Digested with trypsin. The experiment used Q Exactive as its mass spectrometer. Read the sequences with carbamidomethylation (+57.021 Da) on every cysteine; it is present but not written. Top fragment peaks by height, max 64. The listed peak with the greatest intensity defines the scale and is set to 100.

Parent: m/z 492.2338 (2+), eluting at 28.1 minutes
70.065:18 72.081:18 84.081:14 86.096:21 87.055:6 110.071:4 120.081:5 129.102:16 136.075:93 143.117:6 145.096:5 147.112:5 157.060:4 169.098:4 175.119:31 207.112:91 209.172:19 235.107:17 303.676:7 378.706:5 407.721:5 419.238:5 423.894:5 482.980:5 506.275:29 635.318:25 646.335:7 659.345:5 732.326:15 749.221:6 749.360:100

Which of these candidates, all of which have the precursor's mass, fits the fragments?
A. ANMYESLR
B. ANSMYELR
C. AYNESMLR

C, namely AYNESMLR.

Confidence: very high
Labelled peaks: 175.119: y1 +R, 419.238: y3 +ML, 506.275: y4 +S, 635.318: y5 +E, 749.360: y6 +N, 235.107: b2 +AY, 207.112: a2, 86.096: immonium L/I, 87.055: immonium N, 136.075: immonium Y